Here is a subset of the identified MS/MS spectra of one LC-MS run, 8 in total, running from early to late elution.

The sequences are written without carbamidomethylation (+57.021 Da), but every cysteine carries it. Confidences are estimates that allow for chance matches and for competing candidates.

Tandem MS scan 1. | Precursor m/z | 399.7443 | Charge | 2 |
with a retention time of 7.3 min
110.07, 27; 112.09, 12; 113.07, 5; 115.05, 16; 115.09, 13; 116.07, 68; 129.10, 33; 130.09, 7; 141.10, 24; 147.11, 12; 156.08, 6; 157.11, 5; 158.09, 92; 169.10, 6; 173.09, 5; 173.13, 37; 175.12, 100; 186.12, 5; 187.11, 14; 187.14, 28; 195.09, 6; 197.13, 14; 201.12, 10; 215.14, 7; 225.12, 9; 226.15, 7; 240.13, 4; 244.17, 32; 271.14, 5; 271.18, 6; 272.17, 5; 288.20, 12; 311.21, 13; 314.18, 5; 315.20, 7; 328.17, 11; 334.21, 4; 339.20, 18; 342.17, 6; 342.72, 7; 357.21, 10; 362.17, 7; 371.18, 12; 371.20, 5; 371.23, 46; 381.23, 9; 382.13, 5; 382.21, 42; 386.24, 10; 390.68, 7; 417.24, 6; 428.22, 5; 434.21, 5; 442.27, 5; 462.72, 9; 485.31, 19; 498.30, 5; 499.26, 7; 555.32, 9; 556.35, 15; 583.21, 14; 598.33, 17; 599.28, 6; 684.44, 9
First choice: K[GG]AVAAPK
Posterior probability: 90%
Mods: a diglycine remnant of ubiquitin on K1
Explained intensity: 16%
Bonds covered: 6 of 6
From protein: HMG box-containing protein (A0A0F7SYF4)
Stretches of unproven order: none
What each peak is:
  129.10 y1-H2O
  130.09 y1-NH3
  147.11 y1
  226.15 y2-H2O
  244.17 y2
  314.18 b2
  315.20 y3
  386.24 y4
  485.31 y5
  555.32 b5
  556.35 y6

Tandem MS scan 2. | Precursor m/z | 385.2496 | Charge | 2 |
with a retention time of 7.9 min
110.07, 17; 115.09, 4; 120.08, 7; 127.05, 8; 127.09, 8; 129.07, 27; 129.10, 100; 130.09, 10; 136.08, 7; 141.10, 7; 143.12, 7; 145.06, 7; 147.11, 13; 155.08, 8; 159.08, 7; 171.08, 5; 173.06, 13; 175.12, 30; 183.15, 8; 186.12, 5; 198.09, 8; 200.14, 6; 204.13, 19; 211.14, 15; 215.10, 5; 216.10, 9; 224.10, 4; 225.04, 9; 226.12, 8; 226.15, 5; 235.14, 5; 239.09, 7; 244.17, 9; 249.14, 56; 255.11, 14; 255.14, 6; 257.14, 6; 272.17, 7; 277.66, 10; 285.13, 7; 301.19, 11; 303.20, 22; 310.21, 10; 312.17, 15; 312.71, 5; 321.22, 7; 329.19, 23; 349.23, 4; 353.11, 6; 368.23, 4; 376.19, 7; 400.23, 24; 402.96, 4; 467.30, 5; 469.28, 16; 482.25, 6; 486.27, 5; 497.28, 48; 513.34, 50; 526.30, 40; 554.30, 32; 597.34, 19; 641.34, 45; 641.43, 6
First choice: GAKPIVGK
Posterior probability: 99%
Mods: none
Explained intensity: 29%
Bonds covered: 5 of 7
From protein: Large ribosomal subunit protein uL11m (A0A0F7SLP1)
Stretches of unproven order: G1-A2, P4-I5
What each peak is:
  129.07 b2
  129.10 y1-H2O
  130.09 y1-NH3
  147.11 y1
  186.12 y2-H2O
  204.13 y2
  303.20 y3
  312.71 y6-NH3++
  321.22 y6++
  467.30 b5
  513.34 y5
  641.43 y6

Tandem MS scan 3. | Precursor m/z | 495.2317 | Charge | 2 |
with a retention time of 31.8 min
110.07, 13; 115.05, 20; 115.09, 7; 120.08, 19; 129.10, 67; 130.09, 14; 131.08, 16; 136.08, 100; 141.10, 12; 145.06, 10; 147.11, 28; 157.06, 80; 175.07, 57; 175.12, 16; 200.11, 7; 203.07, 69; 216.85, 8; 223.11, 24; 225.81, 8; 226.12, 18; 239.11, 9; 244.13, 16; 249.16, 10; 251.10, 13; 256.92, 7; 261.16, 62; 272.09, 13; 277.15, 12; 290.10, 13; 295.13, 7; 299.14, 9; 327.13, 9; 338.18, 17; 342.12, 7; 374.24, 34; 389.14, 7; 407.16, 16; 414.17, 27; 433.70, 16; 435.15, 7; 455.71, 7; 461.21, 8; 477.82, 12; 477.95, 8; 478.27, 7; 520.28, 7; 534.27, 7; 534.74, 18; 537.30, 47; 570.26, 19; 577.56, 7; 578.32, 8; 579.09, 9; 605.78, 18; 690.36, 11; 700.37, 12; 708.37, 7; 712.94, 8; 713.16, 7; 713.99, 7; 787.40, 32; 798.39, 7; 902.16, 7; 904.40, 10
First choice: SDSYYLNK
Posterior probability: 99%
Mods: none
Explained intensity: 57%
Bonds covered: 6 of 7
From protein: Phenylalanine--tRNA ligase, mitochondrial (A0A0F7STD7)
Stretches of unproven order: S1-D2
What each peak is:
  129.10 y1-H2O
  130.09 y1-NH3
  136.08 imm(Y)
  147.11 y1
  175.07 a2
  203.07 b2
  223.11 internal SY-CO
  244.13 y2-NH3
  249.16 internal YL-CO
  251.10 internal SY
  261.16 y2
  272.09 b3-H2O
  277.15 internal YL
  290.10 b3
  299.14 internal YY-CO
  327.13 internal YY
  374.24 y3
  414.17 internal SYY
  435.15 b4-H2O
  537.30 y4
  700.37 y5
  787.40 y6

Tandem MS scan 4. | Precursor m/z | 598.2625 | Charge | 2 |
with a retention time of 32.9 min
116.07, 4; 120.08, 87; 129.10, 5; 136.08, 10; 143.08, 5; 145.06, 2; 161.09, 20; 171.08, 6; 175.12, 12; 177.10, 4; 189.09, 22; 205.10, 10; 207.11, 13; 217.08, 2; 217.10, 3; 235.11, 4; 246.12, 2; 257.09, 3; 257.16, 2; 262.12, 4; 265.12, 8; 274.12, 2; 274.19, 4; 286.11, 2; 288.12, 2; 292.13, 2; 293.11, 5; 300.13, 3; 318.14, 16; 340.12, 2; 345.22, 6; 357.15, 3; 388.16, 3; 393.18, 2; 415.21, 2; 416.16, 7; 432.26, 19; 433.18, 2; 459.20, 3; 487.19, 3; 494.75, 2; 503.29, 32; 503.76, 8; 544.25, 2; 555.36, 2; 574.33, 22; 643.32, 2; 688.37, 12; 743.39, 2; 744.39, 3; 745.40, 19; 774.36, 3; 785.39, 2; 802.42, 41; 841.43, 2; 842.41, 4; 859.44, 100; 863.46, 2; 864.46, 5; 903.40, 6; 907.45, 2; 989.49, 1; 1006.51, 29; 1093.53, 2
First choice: YEEMVEHMK
Posterior probability: 90%
Mods: none
Explained intensity: 7%
Bonds covered: 5 of 8
From protein: 14-3-3 protein (A0A0F7SL21)
Stretches of unproven order: Y1-E2, H7-K9
What each peak is:
  129.10 y1-H2O
  136.08 imm(Y)
  265.12 a2
  293.11 b2
  415.21 y3
  544.25 y4
  643.32 y5
  774.36 y6
  903.40 y7
Likely also present: TSFGGGNAASAVR/2 at m/z 597.80, with y1 175.12, b2 189.09, y2 274.19, y3 345.22, b4 393.18, y4 432.26, y5 503.29, y6 574.33, y7 688.37, y8 745.40, y9 802.42, y10 859.44, y11 1006.51, y12 1093.53

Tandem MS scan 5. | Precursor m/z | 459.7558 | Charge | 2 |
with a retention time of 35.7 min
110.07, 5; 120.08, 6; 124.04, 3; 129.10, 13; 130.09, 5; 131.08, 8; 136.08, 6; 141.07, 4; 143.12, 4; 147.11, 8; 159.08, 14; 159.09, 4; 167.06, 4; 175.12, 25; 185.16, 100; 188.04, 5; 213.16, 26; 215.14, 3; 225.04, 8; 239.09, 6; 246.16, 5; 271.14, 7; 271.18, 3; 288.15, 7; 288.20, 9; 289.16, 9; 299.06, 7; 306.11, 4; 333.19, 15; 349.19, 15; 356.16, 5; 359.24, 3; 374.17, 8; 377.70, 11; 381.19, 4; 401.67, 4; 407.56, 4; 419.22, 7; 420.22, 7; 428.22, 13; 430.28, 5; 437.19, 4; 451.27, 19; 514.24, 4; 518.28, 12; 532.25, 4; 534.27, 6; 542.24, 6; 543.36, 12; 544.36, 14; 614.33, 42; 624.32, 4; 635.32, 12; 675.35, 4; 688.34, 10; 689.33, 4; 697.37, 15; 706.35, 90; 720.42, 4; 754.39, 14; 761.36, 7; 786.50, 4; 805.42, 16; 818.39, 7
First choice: LVATNSWK
Posterior probability: 99%
Mods: none
Explained intensity: 46%
Bonds covered: 7 of 7
From protein: Saccharopine dehydrogenase [NAD(+), L-lysine-forming] (A0A0F7SHI1)
Stretches of unproven order: none
What each peak is:
  129.10 y1-H2O
  130.09 y1-NH3
  147.11 y1
  159.09 imm(W)
  185.16 a2
  213.16 b2
  333.19 y2
  374.17 internal ATNS
  420.22 y3
  534.27 y4
  635.32 y5
  688.34 y6-H2O
  706.35 y6
  754.39 b7-H2O
  805.42 y7

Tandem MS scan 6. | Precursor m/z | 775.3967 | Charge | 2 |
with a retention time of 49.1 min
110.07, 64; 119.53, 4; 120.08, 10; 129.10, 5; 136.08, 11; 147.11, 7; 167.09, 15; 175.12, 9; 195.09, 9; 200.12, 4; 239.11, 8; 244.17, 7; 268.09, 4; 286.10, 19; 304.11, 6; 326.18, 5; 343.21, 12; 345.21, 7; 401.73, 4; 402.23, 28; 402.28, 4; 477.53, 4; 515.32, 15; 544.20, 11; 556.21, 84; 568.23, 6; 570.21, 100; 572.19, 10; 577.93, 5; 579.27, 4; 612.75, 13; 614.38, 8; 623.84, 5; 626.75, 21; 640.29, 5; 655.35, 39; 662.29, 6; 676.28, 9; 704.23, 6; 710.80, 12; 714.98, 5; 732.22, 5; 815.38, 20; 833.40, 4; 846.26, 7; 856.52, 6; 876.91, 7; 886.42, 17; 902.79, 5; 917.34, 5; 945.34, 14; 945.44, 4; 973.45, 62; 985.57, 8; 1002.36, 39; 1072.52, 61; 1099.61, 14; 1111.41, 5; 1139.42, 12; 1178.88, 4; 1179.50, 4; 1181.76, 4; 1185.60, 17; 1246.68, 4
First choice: DSTFNEK[GG]VLGPTK
Posterior probability: 90%
Mods: a diglycine remnant of ubiquitin on K7
Explained intensity: 15%
Bonds covered: 9 of 12
From protein: non-specific serine/threonine protein kinase (A0A0F7SYN7)
Stretches of unproven order: D1-T3, P11-T12
What each peak is:
  120.08 imm(F)
  129.10 y1-H2O
  147.11 y1
  286.10 b3-H2O
  304.11 b3
  345.21 y3
  402.23 y4
  515.32 y5
  614.38 y6
  623.84 y10++
  856.52 y7
  985.57 y8
  1099.61 y9
  1246.68 y10

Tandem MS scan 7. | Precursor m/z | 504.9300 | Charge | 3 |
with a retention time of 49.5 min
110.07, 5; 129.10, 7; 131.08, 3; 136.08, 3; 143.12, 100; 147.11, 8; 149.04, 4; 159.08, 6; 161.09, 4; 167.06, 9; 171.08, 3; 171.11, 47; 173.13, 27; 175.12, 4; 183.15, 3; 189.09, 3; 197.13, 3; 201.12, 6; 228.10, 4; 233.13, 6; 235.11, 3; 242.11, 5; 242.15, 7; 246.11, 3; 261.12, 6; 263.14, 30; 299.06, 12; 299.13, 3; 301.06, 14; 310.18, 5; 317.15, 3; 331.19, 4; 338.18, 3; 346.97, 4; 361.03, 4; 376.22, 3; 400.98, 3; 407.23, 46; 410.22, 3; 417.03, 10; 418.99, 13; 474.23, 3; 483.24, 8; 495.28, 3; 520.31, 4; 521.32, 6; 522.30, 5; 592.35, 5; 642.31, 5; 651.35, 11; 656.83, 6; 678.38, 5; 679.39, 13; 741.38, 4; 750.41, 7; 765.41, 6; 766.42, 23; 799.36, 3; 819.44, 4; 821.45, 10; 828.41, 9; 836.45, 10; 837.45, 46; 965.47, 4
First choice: SLAYIHSVGICHR
Posterior probability: 90%
Mods: only the fixed ones
Explained intensity: 14%
Bonds covered: 6 of 12
From protein: Pkinase-domain-containing protein (A0A0F7SEJ6)
Stretches of unproven order: S1-L2, A3-I5, G9-H12
What each peak is:
  110.07 imm(H)
  136.08 imm(Y)
  173.13 a2
  175.12 y1
  201.12 b2
  228.10 y3-NH3++
  474.23 y8-H2O++
  483.24 y8++
  642.31 y5
  656.83 y11++
  741.38 y6
  828.41 y7
  965.47 y8

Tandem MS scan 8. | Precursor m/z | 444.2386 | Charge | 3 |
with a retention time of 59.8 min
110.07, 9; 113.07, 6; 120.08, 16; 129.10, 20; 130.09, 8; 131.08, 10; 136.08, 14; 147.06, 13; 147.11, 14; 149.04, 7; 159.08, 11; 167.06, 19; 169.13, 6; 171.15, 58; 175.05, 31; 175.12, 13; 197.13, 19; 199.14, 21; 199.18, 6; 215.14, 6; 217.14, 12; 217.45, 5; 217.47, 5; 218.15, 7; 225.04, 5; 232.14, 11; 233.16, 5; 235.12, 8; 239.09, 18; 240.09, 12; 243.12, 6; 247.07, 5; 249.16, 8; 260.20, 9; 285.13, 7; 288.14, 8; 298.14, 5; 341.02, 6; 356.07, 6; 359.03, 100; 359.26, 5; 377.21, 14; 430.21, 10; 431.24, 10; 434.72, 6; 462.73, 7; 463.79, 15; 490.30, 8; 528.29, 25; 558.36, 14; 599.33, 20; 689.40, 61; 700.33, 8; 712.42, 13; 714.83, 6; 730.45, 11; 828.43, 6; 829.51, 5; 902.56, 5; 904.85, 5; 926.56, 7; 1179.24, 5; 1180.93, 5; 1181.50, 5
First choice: GTMDPVEK[GG]VLK
Posterior probability: 90%
Mods: a diglycine remnant of ubiquitin on K8
Explained intensity: 14%
Bonds covered: 7 of 10
From protein: Transcriptional coregulator SSA1 (A0A0F7SQV1)
Stretches of unproven order: G1-T2, M3-D4, E7-K8
What each peak is:
  129.10 y1-H2O
  130.09 y1-NH3
  131.08 a2
  147.11 y1
  159.08 b2
  260.20 y2
  359.26 y3
  463.79 y7++
  730.45 y5
  829.51 y6
  926.56 y7

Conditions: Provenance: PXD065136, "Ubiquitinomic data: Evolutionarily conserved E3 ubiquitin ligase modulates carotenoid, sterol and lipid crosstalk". The sample was sourced from Phaffia rhodozyma. Experimental condition: strain: CBS 6938; genotype: wild type; material: cells; time: 12 h culture; extract: K-ε-GG ubiquitin remnant peptide enrichment. The digestion used trypsin. The instrument in this experiment was Q Exactive HF-X; ions were fragmented by HCD.